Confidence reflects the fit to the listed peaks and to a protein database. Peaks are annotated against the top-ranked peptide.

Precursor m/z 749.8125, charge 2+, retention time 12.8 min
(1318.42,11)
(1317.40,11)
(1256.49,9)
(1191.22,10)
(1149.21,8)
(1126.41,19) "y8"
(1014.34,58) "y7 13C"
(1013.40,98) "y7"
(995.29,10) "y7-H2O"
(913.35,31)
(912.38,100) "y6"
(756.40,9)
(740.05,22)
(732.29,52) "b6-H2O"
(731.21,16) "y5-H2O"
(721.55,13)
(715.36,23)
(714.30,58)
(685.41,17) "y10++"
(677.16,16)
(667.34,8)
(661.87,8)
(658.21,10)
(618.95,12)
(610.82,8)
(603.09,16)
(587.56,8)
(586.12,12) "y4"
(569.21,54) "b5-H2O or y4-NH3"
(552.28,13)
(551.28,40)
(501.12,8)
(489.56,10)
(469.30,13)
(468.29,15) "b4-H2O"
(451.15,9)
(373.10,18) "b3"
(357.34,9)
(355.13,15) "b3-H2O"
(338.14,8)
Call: ENELTYYC[+47.9847]C[+57.0215]KK (prob. 0.80); alternatively none of these (prob. 0.20)

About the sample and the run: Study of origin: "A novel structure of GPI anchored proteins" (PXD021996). Sampled organism(s): Homo sapiens. The digest was prepared with trypsin. MS/MS acquired on LTQ Orbitrap Velos. Expect fragment mass errors of up to 0.5 m/z.